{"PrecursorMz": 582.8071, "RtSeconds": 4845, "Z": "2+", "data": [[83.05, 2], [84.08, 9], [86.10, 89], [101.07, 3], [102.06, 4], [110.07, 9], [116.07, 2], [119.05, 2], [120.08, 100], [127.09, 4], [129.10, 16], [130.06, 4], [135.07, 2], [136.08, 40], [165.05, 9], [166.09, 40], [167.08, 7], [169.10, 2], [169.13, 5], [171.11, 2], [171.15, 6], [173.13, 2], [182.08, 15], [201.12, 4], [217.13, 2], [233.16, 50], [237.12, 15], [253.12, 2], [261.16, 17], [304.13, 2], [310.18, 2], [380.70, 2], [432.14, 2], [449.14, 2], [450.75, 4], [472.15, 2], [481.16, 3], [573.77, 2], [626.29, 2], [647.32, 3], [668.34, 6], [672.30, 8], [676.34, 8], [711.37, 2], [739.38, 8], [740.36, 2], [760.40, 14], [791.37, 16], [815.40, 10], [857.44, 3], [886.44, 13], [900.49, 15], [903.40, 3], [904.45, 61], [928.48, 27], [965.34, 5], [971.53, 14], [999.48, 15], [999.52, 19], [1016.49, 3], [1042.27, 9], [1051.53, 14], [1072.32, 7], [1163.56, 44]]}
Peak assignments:
166.09,y1 +F
237.12,y2 +A
676.34,y6
791.37,y7 +D
904.45,y8 +I
1051.53,y9 +F
261.16,b2 +IF
760.40,b6
380.70,b6²⁺
928.48,b8 +PA
999.52,b9 +A
886.44,y8-H2O
233.16,a2
900.49,a8
971.53,a9
169.10,PA internal
86.10,L/I immonium
120.08,F immonium
Sequence: IFIDRDPAAF (0.99)
Elemental formula: C55H81N13O15 | Theoretical neutral mass: 1163.5975 Da | Error: +1.8 ppm | Bond coverage: 7 of 9 | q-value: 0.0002 | Protein: BTB/POZ domain-containing protein KCTD3 (KCTD3, Q9Y597) | Protein's organism: Homo sapiens | Observed mass: 1163.600 Da | Residues the ladder does not order: R5-D6, P7-A8

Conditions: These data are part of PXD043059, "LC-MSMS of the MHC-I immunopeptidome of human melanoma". Derived from Homo sapiens. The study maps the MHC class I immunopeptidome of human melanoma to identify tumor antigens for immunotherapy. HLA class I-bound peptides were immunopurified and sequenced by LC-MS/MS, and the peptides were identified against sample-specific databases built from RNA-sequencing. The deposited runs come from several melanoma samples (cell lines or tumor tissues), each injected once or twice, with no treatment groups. Sample conditions: extract: MHC class I immunoprecipitated peptides. The experiment did not involve protease digestion of the sample. The data come from orbitrap.